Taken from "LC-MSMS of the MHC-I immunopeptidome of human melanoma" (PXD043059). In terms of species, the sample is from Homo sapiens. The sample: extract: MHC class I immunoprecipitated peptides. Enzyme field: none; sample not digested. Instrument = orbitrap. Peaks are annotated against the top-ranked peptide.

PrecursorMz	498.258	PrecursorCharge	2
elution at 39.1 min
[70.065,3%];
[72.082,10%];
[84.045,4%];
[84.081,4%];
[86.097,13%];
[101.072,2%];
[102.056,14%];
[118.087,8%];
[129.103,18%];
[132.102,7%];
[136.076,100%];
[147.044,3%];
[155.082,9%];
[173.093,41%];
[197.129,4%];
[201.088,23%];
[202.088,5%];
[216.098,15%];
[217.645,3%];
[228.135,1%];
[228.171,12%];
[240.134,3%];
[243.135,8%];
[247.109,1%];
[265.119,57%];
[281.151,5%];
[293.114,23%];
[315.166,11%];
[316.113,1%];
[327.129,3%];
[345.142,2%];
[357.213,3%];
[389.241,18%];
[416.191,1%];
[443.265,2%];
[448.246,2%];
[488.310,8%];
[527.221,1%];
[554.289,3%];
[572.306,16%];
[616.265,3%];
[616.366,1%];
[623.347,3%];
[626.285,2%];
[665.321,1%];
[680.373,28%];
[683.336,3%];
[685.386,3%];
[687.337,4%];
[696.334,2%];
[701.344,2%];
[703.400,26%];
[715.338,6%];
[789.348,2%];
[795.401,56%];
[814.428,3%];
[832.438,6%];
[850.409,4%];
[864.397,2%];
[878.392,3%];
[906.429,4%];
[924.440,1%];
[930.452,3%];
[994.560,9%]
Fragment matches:
- y1, 132.102
- y3, 389.241
- y4, 488.310
- y5, 616.366
- y6, 703.400
- y7, 832.438
- b2, 293.114
- y2-H2O, 243.135
- y6-H2O, 685.386
- y7-H2O, 814.428
- a2, 265.119
- internal-SQ, 216.098
- internal-QV, 228.135
- internal-VK, 228.171
- internal-SQV, 315.166
- internal-ESQ-H2O, 327.129
- internal-ESQ, 345.142
- internal-VKE, 357.213
- internal-SQVK, 443.265
- Imm-V, 72.082
- Imm-E-H2O, 84.045
- Imm-K-NH3, 84.081
- Imm-L/I, 86.097
- Imm-Q, 101.072
- Imm-E, 102.056
- Imm-Y, 136.076
Likeliest peptide: YESQVKEI, 99%
PTMs: none
Elemental formula: C44H70N10O16
Matched intensity: 55%
Bond coverage: 6 of 7
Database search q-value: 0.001
Protein's organism: Homo sapiens
Neutral mass: 994.501 Da
Order not shown by the fragments: K6-E7